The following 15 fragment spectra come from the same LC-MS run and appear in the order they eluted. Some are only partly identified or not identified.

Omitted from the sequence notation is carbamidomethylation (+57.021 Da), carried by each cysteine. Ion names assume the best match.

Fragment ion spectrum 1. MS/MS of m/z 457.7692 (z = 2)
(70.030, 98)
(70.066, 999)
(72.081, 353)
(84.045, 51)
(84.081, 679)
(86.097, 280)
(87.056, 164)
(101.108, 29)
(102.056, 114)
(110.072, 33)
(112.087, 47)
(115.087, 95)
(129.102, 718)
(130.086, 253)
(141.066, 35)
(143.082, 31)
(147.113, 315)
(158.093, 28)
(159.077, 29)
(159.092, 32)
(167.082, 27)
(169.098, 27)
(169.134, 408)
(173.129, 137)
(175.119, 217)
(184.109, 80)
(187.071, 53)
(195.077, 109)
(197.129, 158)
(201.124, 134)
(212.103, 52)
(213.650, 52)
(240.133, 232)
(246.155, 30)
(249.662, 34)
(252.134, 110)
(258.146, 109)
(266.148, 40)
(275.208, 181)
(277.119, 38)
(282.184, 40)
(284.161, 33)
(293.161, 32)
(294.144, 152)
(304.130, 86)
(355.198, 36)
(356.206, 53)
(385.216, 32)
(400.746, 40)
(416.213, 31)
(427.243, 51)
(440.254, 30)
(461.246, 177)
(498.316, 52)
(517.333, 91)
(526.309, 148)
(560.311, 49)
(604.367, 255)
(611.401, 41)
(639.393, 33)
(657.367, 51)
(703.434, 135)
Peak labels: y1 (147.11) | y2 (275.21) | y4 (517.33) | y5 (604.37) | y6 (703.43) | y7++ (400.75) | b2 (212.10) | y1-H2O (129.10) | y1-NH3 (130.09) | b2-NH3 (195.08) | b3-H2O (293.16) | b3-NH3 (294.14) | a1 (87.06) | a2 (184.11) | PV-CO internal (169.13) | SL-CO internal (173.13) | PV internal (197.13) | SL internal (201.12) | EK-H2O internal (240.13) | EK internal (258.15) | PVS-H2O internal (266.15) | PVS internal (284.16) | imm(P) (70.07) | imm(V) (72.08) | imm(E-H2O) (84.05) | imm(K-NH3) (84.08) | imm(L/I) (86.10) | imm(K) (101.11) | imm(E) (102.06)
Leading candidate: NPVSLEKK - 95%
Elemental formula: C40H71N11O13
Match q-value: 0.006
Residues the ladder does not order: L5-E6

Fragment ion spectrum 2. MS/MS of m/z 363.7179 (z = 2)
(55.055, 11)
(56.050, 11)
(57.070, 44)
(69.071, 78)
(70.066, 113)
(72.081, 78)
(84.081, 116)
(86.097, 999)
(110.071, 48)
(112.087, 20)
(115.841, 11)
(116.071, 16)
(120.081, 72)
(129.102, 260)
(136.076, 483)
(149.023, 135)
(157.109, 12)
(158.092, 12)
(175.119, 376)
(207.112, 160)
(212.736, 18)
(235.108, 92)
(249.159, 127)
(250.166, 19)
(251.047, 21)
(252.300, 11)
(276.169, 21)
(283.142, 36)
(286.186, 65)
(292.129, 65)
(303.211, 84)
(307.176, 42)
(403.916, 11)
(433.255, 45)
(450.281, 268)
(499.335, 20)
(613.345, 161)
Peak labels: no ion series assigned
Leading candidate: none found

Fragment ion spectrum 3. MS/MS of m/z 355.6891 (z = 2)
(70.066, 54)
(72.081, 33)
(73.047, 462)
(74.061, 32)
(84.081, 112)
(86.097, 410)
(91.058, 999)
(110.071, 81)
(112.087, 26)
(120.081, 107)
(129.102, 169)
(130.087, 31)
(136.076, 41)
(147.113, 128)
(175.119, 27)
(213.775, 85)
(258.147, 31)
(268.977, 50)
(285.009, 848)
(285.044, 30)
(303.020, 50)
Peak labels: no ion series assigned
Leading candidate: no peptide assigned

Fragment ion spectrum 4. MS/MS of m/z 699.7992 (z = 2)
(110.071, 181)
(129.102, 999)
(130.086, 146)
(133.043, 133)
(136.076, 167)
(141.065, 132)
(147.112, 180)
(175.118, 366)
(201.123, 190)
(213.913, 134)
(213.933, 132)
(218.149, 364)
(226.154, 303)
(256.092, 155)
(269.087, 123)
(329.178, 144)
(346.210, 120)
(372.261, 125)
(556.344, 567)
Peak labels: no ion series assigned
Leading candidate: unassigned

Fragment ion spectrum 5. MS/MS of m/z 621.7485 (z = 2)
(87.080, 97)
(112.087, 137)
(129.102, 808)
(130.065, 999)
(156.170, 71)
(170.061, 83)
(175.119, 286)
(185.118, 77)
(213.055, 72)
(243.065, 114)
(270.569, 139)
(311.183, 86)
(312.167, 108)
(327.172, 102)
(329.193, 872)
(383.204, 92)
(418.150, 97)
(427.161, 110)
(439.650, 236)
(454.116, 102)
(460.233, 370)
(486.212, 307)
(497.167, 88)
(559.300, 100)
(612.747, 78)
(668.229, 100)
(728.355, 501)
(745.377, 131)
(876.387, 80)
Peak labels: no ion series assigned
Leading candidate: none found

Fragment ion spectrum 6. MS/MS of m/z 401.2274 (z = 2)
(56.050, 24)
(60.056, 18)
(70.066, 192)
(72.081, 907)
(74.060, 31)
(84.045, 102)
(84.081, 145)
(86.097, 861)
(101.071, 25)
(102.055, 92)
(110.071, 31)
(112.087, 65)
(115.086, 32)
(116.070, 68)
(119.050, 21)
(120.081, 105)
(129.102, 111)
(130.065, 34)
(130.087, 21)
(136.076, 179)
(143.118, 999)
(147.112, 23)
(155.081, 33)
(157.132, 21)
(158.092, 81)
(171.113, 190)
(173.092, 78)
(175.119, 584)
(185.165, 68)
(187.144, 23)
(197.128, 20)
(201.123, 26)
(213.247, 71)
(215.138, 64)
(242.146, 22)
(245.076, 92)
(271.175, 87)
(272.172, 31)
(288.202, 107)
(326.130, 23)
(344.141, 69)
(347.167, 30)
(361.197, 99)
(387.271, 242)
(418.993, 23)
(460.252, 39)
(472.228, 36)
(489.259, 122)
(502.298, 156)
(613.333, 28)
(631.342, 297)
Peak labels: y1 (175.12) | y2 (288.20) | y3 (387.27) | y4 (502.30) | y5 (631.34) | b2 (171.11) | y1-NH3 (158.09) | y2-NH3 (271.18) | y5-H2O (613.33) | a2 (143.12) | ED internal (245.08) | imm(V) (72.08) | imm(E-H2O) (84.05) | imm(L/I) (86.10) | imm(E) (102.06) | imm(R-NH3) (112.09)
Leading candidate: IGEDVIR - 85%
Elemental formula: C34H60N10O12
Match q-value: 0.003
Protein: Dihydrofolate reductase (SAMN04488557_0567, A0A1I7MWC9)
Residues the ladder does not order: I1-G2

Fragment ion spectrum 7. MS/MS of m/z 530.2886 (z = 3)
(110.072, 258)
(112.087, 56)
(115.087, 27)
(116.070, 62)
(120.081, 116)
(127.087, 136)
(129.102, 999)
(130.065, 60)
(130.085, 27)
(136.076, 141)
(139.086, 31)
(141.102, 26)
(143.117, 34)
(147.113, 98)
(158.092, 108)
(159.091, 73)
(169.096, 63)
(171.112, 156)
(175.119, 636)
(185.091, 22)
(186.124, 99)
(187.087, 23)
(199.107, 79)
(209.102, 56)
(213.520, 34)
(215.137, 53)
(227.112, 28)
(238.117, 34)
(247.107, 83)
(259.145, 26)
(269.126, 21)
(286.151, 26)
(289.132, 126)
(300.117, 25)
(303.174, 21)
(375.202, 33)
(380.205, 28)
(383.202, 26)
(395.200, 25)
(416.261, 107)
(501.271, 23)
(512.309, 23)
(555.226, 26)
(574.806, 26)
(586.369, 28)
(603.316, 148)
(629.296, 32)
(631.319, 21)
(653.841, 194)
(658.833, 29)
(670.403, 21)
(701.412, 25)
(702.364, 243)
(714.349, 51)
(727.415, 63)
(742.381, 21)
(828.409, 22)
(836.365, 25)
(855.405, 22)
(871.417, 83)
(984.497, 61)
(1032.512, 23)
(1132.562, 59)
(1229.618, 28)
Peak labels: y1 (175.12) | y3 (375.20) | y6++ (380.21) | y8++ (501.27) | y9++ (574.81) | y10++ (603.32) | y11++ (653.84) | y12++ (702.36) | b2 (186.12) | y1-NH3 (158.09) | y2-H2O (286.15) | y5-NH3 (629.30) | y6-NH3 (742.38) | y7-NH3 (871.42) | b2-NH3 (169.10) | imm(R-NH3) (112.09) | imm(F) (120.08)
Leading candidate: GKPTGFLEIDRAER - 99%
Elemental formula: C69H113N21O22
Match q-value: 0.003
Residues the ladder does not order: G1-K2, L7-E8, I9-R11, A12-E13

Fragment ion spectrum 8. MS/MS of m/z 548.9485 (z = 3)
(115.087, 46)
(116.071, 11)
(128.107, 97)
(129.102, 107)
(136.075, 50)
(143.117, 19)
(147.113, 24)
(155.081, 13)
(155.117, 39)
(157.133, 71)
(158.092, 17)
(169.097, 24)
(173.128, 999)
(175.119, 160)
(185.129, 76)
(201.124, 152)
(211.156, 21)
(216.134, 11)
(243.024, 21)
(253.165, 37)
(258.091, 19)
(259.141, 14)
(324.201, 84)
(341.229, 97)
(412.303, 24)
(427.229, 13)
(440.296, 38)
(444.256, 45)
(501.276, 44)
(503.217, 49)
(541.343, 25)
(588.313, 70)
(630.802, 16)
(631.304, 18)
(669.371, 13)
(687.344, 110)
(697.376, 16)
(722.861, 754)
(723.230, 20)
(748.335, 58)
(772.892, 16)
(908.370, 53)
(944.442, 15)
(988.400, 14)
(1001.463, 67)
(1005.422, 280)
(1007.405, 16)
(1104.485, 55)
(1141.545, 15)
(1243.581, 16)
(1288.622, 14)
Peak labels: no ion series assigned
Leading candidate: unassigned

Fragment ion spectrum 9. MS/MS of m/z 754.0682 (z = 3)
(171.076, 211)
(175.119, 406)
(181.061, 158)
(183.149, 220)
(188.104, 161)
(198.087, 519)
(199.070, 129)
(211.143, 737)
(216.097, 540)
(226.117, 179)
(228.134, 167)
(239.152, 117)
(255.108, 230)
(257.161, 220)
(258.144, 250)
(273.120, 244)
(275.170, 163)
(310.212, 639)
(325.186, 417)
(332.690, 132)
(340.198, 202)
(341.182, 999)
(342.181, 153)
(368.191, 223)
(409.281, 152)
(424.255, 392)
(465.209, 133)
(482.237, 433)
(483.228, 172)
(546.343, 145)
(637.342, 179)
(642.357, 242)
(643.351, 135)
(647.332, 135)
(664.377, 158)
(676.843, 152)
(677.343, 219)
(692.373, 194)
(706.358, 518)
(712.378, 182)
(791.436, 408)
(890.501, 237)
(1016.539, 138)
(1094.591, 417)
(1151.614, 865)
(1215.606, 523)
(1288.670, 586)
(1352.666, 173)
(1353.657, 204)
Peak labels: no ion series assigned
Leading candidate: unassigned

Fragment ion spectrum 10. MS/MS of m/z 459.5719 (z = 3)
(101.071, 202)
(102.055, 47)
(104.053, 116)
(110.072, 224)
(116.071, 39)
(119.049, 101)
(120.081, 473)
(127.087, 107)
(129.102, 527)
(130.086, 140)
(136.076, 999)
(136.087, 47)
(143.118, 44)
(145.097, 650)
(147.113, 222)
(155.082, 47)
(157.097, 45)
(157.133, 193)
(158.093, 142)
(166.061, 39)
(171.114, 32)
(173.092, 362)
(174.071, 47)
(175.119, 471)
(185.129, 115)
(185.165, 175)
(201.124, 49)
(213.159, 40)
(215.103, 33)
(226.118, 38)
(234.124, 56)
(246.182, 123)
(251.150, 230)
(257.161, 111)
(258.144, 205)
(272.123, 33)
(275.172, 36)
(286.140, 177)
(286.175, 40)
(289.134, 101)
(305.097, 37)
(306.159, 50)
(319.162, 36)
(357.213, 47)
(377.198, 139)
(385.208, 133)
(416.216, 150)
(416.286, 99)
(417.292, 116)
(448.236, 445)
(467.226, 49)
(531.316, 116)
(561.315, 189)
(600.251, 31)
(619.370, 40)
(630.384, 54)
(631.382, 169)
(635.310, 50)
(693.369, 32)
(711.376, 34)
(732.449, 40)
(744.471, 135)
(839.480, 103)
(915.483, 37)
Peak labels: y1 (175.12) | y2 (306.16) | y3 (377.20) | y4 (448.24) | y5 (561.32) | b2 (251.15) | b4 (467.23) | y1-NH3 (158.09) | y2-NH3 (289.13) | b6-H2O (635.31) | imm(M) (104.05) | imm(H) (110.07) | imm(Y) (136.08)
Leading candidate: LHTDVSYLAAMR - 98%
Elemental formula: C60H97N17O18S
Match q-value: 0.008
Residues the ladder does not order: L1-H2, T3-D4, V5-Y7

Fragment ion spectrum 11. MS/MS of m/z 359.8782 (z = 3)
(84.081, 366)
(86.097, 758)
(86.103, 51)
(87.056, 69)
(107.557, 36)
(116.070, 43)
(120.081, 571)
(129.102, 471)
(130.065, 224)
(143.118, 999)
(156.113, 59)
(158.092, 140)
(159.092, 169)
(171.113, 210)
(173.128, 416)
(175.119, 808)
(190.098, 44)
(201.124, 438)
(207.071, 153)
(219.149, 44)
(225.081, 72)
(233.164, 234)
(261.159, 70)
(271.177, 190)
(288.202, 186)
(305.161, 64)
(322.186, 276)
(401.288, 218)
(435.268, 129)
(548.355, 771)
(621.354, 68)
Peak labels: y1 (175.12) | y2 (322.19) | y3 (435.27) | y4 (621.35) | b2 (201.12) | y1-NH3 (158.09) | y2-NH3 (305.16) | a2 (173.13) | LF-CO internal (233.16) | LF internal (261.16) | imm(K-NH3) (84.08) | imm(L/I) (86.10) | imm(F) (120.08) | imm(W) (159.09)
Leading candidate: SLKQWLFR - 90%
Elemental formula: C52H80N14O11
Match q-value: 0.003
Protein: Putative ABC transport system permease protein (SAMN04488557_2896, A0A1I7NQE3)
Residues the ladder does not order: S1-L2, K3-Q4

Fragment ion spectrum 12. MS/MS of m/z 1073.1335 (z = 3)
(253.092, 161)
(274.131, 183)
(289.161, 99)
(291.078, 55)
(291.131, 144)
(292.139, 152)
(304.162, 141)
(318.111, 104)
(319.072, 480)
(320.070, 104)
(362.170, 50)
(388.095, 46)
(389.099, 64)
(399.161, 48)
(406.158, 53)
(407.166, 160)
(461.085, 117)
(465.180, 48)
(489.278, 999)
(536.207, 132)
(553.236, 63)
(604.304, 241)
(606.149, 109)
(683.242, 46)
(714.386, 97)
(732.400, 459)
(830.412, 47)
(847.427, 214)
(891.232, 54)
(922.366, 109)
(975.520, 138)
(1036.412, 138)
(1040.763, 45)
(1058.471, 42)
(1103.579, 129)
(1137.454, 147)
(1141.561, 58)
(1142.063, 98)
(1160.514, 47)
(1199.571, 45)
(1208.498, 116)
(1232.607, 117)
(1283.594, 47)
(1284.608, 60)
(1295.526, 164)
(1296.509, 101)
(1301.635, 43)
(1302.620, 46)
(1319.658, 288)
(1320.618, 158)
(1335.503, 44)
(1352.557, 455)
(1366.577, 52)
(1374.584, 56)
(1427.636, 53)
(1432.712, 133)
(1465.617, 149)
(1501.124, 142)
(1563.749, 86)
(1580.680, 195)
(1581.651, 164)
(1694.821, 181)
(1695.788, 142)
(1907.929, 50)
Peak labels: no ion series assigned
Leading candidate: no confident match

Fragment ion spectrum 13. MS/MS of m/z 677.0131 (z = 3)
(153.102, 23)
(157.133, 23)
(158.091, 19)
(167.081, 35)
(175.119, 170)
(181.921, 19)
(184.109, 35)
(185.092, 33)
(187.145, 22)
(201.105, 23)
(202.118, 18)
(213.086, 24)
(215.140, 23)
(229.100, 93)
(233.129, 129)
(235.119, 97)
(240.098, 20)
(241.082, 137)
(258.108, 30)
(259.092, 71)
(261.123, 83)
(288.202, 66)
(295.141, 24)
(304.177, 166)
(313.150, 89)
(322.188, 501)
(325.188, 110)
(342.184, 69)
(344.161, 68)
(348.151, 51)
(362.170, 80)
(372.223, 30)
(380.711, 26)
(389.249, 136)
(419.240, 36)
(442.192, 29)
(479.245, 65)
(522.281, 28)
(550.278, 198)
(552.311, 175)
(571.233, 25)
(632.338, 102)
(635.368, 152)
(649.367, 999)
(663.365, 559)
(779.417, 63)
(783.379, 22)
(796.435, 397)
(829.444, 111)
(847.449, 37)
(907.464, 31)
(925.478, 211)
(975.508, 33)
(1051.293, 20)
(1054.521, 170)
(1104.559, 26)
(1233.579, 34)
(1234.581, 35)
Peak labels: no ion series assigned
Leading candidate: none found

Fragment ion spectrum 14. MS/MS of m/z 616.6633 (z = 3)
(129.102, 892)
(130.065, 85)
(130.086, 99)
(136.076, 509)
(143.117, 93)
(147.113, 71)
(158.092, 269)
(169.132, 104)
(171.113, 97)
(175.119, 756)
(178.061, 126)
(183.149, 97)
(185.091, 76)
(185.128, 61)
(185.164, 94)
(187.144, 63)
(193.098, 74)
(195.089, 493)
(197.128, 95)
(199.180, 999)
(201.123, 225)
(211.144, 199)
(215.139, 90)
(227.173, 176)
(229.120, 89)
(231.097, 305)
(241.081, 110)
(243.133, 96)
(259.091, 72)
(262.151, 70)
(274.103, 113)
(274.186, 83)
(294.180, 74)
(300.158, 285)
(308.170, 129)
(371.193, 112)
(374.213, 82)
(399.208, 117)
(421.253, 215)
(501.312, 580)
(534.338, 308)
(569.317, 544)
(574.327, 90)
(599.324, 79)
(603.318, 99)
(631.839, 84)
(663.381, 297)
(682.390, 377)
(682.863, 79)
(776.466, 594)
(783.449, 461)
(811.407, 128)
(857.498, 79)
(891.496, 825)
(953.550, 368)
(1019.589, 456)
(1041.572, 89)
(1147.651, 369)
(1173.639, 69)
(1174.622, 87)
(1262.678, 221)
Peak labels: y1 (175.12) | y2 (274.19) | y3 (421.25) | y4 (534.34) | y5 (663.38) | y6 (776.47) | y7 (891.50) | y8 (1019.59) | y10 (1147.65) | y10++ (574.33) | y1-NH3 (158.09) | a2 (185.16)
Leading candidate: IVEETEGAKDLELFVR - 99%
Elemental formula: C82H134N20O28
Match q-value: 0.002
Residues the ladder does not order: I1-E6, G7-A8

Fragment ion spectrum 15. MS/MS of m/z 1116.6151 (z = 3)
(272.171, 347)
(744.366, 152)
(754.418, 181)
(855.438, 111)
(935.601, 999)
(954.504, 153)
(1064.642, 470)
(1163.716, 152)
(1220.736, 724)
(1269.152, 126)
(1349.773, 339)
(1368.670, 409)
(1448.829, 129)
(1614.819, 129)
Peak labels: no ion series assigned
Leading candidate: none found

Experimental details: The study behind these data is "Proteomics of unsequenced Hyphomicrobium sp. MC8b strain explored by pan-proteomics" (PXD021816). Taxonomy: Hyphomicrobium sp. MC8b. Sample details: strain: MC8b; material: cells; medium: mineral minimal medium; time: exponential phase; genome: PRJEB40967. Protease used: trypsin. Spectrometer: Q Exactive HF.